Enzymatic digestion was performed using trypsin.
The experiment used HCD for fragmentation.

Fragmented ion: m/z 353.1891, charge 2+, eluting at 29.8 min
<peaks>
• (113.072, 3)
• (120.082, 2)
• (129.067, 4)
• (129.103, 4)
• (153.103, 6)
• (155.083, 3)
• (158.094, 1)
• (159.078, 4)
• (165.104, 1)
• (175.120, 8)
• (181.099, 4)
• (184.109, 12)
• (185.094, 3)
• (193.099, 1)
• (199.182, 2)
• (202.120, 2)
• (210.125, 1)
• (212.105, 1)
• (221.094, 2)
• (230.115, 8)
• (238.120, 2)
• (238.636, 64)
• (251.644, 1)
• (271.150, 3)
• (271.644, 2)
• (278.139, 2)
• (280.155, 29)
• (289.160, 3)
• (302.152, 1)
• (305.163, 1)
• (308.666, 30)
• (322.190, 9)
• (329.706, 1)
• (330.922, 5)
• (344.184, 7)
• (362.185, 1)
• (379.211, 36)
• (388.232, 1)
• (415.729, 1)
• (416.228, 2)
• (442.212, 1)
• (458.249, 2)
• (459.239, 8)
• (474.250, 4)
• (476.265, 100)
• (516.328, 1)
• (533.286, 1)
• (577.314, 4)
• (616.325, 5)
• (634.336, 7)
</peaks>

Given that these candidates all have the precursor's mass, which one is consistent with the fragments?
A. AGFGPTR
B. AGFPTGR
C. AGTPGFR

Choice C (AGTPGFR).

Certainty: 99%
Peak annotations: y4 at 476.265; y4(2+) at 238.636; y3 at 379.211; y6-H2O(2+) at 308.666; y5-H2O(2+) at 280.155; y2 at 322.190; b3 at 230.115; y4-NH3 at 459.239; y1 at 175.120; y6 at 634.336; precursor-H2O(2+) at 344.184; y6-H2O at 616.325; y5 at 577.314; internal GT at 159.078; b2 at 129.067; y5(2+) at 289.160; internal PG at 155.083; a3 at 202.120; immonium F at 120.082; y3-NH3 at 362.185; internal PGF at 302.152; y2-NH3 at 305.163; b3-H2O at 212.105; y1-NH3 at 158.094